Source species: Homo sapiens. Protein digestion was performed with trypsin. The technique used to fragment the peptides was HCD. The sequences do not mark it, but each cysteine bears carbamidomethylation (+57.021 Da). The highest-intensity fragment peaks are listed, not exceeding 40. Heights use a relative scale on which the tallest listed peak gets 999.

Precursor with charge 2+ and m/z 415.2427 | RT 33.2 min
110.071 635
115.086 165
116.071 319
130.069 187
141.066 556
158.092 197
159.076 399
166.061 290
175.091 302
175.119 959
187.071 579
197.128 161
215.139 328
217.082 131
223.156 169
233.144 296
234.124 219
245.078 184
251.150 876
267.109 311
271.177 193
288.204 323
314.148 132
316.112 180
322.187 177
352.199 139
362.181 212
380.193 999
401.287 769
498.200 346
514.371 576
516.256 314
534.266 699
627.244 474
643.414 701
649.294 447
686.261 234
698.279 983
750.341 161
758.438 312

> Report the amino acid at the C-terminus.
The residue is arginine (R).

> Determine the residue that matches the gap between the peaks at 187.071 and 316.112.
The gap comes to 129.041. The residue that fits is glutamate (E), residue mass 129.043.

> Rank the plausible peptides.
ADEIIIR
Confidence: very high, 99%

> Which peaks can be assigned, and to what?
175.12 -> y1+; 288.20 -> y2+; 401.29 -> y3+; 514.37 -> y4+; 643.41 -> y5+; 758.44 -> y6+; 187.07 -> b2+; 316.11 -> b3+; 158.09 -> y1-NH3+; 271.18 -> y2-NH3+; 159.08 -> a2+

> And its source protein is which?
Uromodulin (UMOD, P07911), residues 409 to 415 (shared; other genes: 1).